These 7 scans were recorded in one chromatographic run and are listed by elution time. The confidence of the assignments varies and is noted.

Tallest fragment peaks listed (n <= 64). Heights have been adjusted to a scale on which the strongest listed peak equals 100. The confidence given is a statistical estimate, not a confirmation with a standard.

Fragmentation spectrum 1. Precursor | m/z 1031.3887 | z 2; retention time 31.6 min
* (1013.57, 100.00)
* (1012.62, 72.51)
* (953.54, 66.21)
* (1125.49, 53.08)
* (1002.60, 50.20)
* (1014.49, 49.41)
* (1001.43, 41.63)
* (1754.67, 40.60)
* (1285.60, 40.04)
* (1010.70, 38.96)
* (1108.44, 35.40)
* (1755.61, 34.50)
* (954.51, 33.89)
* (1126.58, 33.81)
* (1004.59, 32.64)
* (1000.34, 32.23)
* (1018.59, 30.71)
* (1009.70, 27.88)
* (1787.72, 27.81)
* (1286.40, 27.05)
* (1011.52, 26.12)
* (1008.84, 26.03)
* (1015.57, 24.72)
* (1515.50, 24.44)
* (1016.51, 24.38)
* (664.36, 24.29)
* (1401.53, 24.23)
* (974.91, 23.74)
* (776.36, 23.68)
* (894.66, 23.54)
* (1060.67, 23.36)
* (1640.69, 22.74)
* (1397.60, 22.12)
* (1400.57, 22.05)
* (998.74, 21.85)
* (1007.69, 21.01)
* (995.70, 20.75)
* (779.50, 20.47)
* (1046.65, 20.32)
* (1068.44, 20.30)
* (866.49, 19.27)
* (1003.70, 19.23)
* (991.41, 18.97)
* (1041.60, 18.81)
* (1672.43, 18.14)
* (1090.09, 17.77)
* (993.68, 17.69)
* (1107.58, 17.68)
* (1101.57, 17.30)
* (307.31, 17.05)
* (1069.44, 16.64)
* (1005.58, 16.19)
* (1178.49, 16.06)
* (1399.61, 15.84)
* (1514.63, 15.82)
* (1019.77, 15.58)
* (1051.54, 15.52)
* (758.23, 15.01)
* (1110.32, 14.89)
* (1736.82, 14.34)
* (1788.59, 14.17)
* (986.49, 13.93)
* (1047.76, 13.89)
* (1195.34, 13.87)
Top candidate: LC(+57.02)DGTNDC(+57.02)GDSSDELDC(+57.02)K selected as M+1
Posterior probability: 0.90
Modified residues: carbamidomethylation on C2, carbamidomethylation on C8 and carbamidomethylation on C17
Formula: C76H121N23O38S3
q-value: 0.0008
Organism: Mus musculus
Labelled peaks:
y2	307.31
y5	664.36
b7-H2O or y13²⁺	758.23
b7	776.36
y6	779.50
y7	866.49
y16²⁺	894.66
y8	953.54
y8 isotope	954.51
y9-NH3	1051.54
y9	1068.44
y9 isotope	1069.44
y10-H2O	1107.58
b10	1108.44
y10	1125.49
y10 isotope	1126.58
b11-NH3	1178.49
b11	1195.34
y11	1285.60
y11 isotope	1286.40
b13	1397.60
y12	1400.57
y12 isotope	1401.53
y13	1514.63
b16	1754.67
b16 isotope	1755.61
y16	1787.72
y16 isotope	1788.59

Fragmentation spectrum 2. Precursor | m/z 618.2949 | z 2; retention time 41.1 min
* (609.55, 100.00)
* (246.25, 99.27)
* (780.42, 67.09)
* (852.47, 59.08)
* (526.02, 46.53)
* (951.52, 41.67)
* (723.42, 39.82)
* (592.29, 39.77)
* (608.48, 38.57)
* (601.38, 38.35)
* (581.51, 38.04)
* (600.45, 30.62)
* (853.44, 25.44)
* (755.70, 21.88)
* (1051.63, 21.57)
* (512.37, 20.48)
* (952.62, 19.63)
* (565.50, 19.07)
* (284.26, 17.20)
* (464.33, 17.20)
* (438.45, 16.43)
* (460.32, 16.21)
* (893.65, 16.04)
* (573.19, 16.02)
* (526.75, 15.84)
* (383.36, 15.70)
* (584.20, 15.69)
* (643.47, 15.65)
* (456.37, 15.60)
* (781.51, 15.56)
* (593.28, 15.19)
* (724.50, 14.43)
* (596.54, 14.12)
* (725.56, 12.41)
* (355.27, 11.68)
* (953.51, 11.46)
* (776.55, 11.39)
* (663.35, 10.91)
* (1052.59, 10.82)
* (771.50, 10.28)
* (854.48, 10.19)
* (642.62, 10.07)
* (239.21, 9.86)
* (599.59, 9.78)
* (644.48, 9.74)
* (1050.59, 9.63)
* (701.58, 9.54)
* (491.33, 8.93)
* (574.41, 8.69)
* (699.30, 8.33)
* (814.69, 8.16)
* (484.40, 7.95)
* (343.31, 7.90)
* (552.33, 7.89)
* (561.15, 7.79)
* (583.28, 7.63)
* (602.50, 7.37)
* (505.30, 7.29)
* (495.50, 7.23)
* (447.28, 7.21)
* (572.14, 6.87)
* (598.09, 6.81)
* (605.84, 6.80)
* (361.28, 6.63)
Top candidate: LAVVEMQC(+57.02)ER selected as M+1
Posterior probability: 0.90
Modified residues: carbamidomethylation on C8
Formula: C50H87N15O17S2
Organism: Mus musculus
Labelled peaks:
b3	284.26
a4	355.27
b4	383.36
y3-NH3	447.28
y3	464.33
a5	484.40
b5	512.37
y8²⁺	526.02
y9-H2O²⁺	552.33
y4	592.29
y4 isotope	593.28
b6	643.47
y5	723.42
y5 isotope	724.50
b7	771.50
y6	852.47
y6 isotope	853.44
y7	951.52
y7 isotope	952.62
y8	1050.59

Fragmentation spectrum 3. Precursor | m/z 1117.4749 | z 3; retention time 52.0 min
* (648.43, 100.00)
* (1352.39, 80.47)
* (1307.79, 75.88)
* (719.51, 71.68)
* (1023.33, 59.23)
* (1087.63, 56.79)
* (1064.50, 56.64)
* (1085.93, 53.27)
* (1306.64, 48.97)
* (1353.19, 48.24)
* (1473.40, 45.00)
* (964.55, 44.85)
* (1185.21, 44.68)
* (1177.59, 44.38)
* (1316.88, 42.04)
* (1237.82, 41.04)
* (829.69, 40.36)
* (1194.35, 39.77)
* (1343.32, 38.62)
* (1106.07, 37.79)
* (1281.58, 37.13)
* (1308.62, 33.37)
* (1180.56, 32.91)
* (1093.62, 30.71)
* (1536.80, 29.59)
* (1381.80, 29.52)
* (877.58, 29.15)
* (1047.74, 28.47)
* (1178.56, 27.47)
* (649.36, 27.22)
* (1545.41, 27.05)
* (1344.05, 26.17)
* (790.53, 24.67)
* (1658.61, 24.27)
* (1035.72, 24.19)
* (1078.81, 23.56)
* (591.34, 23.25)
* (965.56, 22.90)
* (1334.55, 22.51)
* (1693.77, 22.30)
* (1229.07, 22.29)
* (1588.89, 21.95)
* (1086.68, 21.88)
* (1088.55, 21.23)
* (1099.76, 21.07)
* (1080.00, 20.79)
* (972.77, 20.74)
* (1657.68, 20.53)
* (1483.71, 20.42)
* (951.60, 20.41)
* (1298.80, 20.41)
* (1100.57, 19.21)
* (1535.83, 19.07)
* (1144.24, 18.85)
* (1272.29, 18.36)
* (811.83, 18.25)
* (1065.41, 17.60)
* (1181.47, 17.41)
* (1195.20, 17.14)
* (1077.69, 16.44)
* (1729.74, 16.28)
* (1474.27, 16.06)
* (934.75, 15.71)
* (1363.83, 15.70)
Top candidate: RGSDASDFDLLETQSAC(+71.04)SDTSESSAAGGQGSSR
Posterior probability: 0.85
Modified residues: propionamide on C17
Formula: C130H208N42O60S
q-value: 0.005
Organism: Mus musculus
Labelled peaks:
y6	591.34
y7	648.43
y7 isotope	649.36
y8	719.51
y9	790.53
b15²⁺	811.83
y17²⁺	829.69
y10	877.58
b17²⁺	934.75
y11	964.55
y11 isotope	965.56
y20²⁺	972.77
y21²⁺	1023.33
b19²⁺	1035.72
b10	1064.50
b10 isotope	1065.41
b20²⁺	1085.93
y22²⁺	1087.63
y12	1093.62
y23²⁺	1144.24
b11	1177.59
b11 isotope	1178.56
y13	1180.56
y13 isotope	1181.47
b22-H2O²⁺	1185.21
b22²⁺	1194.35
b23²⁺	1237.82
b24-H2O²⁺	1272.29
y14	1281.58
b12	1306.64
b25-H2O²⁺	1307.79
b25²⁺	1316.88
b26-H2O²⁺	1343.32
b26²⁺	1352.39
b29²⁺	1473.40
y16	1483.71
b14	1535.83
b31²⁺	1545.41
b32²⁺ or y32-H2O²⁺	1588.89
y17	1657.68
y17 isotope	1658.61
b16	1693.77

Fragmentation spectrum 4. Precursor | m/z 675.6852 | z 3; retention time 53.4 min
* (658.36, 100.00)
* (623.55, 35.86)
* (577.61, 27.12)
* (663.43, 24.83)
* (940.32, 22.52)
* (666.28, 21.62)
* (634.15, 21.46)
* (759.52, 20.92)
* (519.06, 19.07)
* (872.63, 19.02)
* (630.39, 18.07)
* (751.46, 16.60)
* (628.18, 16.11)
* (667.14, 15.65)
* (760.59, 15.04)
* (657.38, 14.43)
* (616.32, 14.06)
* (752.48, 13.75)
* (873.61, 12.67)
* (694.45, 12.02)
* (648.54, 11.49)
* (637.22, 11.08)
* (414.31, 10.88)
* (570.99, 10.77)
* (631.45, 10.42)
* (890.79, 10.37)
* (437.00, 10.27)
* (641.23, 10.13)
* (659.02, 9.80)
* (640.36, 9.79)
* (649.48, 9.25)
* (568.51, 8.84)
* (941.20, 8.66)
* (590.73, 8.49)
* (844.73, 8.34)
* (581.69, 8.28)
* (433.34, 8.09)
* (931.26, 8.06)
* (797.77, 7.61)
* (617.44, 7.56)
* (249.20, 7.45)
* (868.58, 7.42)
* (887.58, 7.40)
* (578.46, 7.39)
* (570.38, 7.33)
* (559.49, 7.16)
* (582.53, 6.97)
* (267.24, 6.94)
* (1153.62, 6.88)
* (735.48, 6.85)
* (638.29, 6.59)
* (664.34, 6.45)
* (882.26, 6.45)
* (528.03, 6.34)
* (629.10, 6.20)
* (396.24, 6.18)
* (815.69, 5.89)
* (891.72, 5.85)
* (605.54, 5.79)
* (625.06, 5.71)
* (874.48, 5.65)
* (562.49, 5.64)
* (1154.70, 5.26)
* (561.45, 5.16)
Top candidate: (+57.02)-EDLDKVEPAVIEAQNAVK
Posterior probability: 0.35
Other candidates: EDLD(+57.02)KVEPAVIEAQNAVK (confidence 0.15); ED(+57.02)LDKVEPAVIEAQNAVK (confidence 0.10); EDLDK(+57.02)VEPAVIEAQNAVK (confidence 0.05)
The peaks do not settle the modification site.
Labelled peaks, taking the likeliest candidate:
y4-NH3	414.31
y8²⁺	437.00
b9-H2O²⁺	519.06
b9²⁺	528.03
y5	559.49
y11-H2O²⁺	561.45
b10-H2O²⁺	568.51
y11²⁺	570.38
b10²⁺	577.61
b11-H2O²⁺	625.06
y6	630.39
b11²⁺	634.15
b5-H2O	640.36
b5	658.36
y7	759.52
b7-H2O	868.58
y8	872.63
y8 isotope	873.61
b16²⁺	890.79
b17-H2O²⁺	931.26
b17²⁺	940.32
b10	1153.62
b10 isotope	1154.70

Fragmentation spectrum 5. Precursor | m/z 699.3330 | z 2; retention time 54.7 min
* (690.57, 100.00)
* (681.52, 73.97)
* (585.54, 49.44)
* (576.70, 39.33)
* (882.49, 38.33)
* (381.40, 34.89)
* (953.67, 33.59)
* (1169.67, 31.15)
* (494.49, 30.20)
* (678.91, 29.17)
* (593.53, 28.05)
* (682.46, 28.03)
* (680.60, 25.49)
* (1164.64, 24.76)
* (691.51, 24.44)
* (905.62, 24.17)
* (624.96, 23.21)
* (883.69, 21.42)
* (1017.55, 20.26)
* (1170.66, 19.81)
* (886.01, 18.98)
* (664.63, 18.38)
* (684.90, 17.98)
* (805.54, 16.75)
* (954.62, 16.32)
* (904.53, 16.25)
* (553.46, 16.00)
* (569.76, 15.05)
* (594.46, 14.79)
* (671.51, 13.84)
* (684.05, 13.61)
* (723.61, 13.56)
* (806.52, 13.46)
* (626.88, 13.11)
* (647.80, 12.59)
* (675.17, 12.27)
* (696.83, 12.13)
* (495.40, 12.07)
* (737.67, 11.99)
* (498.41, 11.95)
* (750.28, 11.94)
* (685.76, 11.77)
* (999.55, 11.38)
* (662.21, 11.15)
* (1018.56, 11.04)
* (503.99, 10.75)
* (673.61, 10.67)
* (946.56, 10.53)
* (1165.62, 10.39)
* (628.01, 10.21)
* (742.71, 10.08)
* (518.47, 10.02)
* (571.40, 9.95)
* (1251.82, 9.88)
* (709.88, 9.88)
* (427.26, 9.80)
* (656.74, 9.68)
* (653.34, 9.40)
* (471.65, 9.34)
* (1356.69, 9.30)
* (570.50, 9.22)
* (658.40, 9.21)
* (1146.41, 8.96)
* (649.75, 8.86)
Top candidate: LDSEAC(+57.02)EVLFSK
Posterior probability: 0.99
Modified residues: carbamidomethylation on C6
Formula: C60H96N14O22S
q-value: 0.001
Organism: Mus musculus
Labelled peaks:
y3	381.40
b4-H2O	427.26
y4	494.49
y4 isotope	495.40
b5-H2O	498.41
y10²⁺	585.54
y5	593.53
b6-H2O	658.40
precursor-H2O²⁺	690.57
b7	805.54
y7	882.49
y7 isotope	883.69
b8	904.53
y8	953.67
y8 isotope	954.62
b9-H2O	999.55
b9	1017.55
b9 isotope	1018.56
b10	1164.64
b10 isotope	1165.62
y10	1169.67
y10 isotope	1170.66
b11	1251.82

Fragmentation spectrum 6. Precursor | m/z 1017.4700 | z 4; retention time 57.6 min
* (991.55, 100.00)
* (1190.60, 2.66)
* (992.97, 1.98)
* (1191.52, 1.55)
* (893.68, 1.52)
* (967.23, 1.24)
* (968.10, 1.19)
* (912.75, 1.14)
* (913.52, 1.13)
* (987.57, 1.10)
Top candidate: GANSDLPEEVTVLVNKSTQM(+15.99)E(+57.02)C(+57.02)SSSGNPAPRNYWQK
Posterior probability: 0.10
Other candidates: GANSD(+57.02)LPEEVTVLVNKSTQM(+15.99)EC(+57.02)SSSGNPAPRNYWQK (confidence 0.05); (+57.02)-GANSDLPEEVTVLVNKSTQM(+15.99)EC(+57.02)SSSGNPAPRNYWQK (confidence 0.05); GANSDLPE(+57.02)EVTVLVNKSTQM(+15.99)EC(+57.02)SSSGNPAPRNYWQK (confidence 0.05)
The peaks do not settle the modification site.
Labelled peaks, taking the likeliest candidate:
y7	991.55

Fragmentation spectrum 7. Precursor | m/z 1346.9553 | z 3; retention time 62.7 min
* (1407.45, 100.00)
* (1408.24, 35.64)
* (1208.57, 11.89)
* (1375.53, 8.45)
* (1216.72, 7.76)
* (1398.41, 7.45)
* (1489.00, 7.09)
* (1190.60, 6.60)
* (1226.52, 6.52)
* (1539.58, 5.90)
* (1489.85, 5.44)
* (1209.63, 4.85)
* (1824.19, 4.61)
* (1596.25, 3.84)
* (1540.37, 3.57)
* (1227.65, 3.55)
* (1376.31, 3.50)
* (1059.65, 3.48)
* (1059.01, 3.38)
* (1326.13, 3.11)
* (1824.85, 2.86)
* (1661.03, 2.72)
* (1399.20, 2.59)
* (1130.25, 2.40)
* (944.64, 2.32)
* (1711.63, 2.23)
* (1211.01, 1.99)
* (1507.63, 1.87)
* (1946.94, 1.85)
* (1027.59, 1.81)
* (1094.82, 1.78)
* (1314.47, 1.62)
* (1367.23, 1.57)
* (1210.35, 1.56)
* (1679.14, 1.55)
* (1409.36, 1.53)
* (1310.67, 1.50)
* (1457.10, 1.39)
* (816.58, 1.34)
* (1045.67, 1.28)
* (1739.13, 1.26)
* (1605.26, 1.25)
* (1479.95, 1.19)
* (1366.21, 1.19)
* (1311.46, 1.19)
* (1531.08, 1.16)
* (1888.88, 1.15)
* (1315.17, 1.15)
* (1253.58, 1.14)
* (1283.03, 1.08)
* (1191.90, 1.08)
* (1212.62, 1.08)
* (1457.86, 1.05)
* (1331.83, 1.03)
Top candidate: TYGAPETELTYPPNM(+15.99)VAAPLAEEEHVSSATSITEC(+71.04)DK
Posterior probability: 0.35
Labelled peaks:
y19²⁺	1059.01
y21²⁺	1130.25
b11-H2O	1208.57
b11-H2O isotope	1209.63
b11	1226.52
b11 isotope	1227.65
y26²⁺	1407.45
y27²⁺	1489.00
y28²⁺	1539.58
y29²⁺	1596.25
y33²⁺	1824.19

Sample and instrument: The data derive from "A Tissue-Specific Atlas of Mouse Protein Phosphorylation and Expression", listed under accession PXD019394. Sample source (organism): Mus musculus. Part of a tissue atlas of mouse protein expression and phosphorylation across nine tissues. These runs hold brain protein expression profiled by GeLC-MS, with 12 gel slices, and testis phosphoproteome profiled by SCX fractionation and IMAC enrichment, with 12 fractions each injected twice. Sample details: run type: fraction series; material: brain; extract: whole proteome, in-gel tryptic digest; fraction: 1. Proteins were cut into peptides with trypsin. These are CID spectra acquired on LTQ Orbitrap. Fragments were measured at unit resolution, so match them within 0.5 m/z.